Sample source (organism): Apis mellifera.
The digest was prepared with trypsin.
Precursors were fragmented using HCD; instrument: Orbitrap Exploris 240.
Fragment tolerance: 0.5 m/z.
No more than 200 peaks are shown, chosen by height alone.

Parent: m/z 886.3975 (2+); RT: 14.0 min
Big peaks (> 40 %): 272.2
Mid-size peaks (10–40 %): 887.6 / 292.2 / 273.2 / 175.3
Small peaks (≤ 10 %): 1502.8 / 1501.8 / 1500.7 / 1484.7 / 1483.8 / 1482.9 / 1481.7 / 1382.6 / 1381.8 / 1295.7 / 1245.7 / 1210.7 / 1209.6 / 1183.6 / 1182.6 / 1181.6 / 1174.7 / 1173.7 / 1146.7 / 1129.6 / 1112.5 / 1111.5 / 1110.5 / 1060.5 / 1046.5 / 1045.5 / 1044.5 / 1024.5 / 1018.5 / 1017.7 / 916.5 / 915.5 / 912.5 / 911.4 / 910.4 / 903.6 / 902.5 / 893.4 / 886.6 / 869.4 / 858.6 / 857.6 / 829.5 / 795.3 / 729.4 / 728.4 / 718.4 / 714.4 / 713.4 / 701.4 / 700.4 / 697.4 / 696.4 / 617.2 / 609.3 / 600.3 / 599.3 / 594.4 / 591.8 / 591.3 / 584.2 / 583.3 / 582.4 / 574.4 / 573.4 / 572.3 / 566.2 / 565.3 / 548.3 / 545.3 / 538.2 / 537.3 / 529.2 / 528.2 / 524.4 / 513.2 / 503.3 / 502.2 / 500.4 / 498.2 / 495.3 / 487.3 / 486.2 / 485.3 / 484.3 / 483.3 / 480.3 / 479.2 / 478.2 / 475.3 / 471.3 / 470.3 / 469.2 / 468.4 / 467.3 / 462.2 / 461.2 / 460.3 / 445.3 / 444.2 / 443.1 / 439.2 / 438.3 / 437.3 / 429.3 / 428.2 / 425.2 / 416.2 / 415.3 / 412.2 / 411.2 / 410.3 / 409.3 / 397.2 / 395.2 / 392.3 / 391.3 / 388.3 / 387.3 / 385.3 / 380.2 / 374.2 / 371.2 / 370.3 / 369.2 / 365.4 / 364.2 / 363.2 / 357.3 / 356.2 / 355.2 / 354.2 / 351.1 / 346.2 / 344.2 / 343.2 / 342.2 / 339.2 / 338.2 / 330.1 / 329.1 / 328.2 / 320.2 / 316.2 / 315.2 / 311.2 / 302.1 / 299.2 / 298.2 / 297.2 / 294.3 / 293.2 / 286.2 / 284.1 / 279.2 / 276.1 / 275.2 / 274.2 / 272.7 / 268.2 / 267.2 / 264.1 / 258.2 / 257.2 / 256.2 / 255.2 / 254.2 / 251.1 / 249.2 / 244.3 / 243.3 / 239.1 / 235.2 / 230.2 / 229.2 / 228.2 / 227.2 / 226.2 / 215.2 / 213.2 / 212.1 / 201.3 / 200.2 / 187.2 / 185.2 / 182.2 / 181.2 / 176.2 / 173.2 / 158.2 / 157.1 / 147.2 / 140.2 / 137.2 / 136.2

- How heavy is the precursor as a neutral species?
  Using (m/z − 1.00728) × 2, the mass is 1770.780 Da.

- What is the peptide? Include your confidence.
  YQVSIHESDNPDDPR [firm]

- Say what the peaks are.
    175.3 y(1)
  254.2 y(2)-H2O
  255.2 y(2)-NH3
  272.2 y(2)
  292.2 b(2)
  391.3 b(3)
  460.3 b(4)-H2O
  713.4 y(6)
  714.4 y(6) iso1
  1044.5 y(9)
  1045.5 y(9) iso1
  1181.6 y(10)

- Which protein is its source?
  Sodium/potassium-transporting ATPase subunit alpha (LOC411083, A0A7M7IHQ2), residues 506 to 520 (not unique: other genes encoding it, 1).

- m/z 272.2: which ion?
  The ion at m/z 272.2 is y(2), corresponding to the last 2 residues (PR), charge 1+.

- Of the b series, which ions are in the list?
  b2 and b3.